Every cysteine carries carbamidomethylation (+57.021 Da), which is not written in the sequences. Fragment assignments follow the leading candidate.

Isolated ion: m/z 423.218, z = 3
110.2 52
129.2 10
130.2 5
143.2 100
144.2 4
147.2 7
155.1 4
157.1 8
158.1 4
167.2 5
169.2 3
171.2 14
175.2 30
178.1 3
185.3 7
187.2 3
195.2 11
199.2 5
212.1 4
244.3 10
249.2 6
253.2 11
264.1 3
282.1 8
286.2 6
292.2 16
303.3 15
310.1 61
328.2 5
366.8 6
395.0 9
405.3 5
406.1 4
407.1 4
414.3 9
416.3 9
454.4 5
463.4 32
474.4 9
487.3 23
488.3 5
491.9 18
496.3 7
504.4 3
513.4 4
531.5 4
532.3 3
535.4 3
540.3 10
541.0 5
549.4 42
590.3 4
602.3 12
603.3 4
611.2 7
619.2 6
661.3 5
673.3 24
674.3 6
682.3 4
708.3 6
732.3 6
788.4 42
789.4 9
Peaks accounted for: y(1)+ 175.2; y(2)+ 303.3; y(3)+ 416.3; y(4)+ 487.3; y(4)++ 244.3; y(5)+ 602.3; y(6)+ 673.3; y(7)+ 788.4; y(7)++ 395.0; y(8)++ 463.4; y(9)++ 491.9; y(10)++ 549.4; b(2)+ 171.2; y(1)-H2O+ 157.1; y(10)-H2O++ 540.3; b(10)-H2O++ 474.4; a(2)+ 143.2; imm H 110.2; y(4)+ M+1 488.3; y(5)+ M+1 603.3; y(6)+ M+1 674.3; y(7)+ M+1 789.4
Peptide call: GIDGHDADAIKR
Chance of being right: 0.99
Matched intensity: 62% | Observed mass: 1266.632 Da | Order not fixed by the main ion series: G1-I2

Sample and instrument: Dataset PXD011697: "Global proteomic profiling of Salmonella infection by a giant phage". The sample under study is from Salmonella phage SPN3US. For digestion, trypsin was used. Spectra from Orbitrap Fusion Lumos. Expect fragment mass errors of up to 0.5 m/z.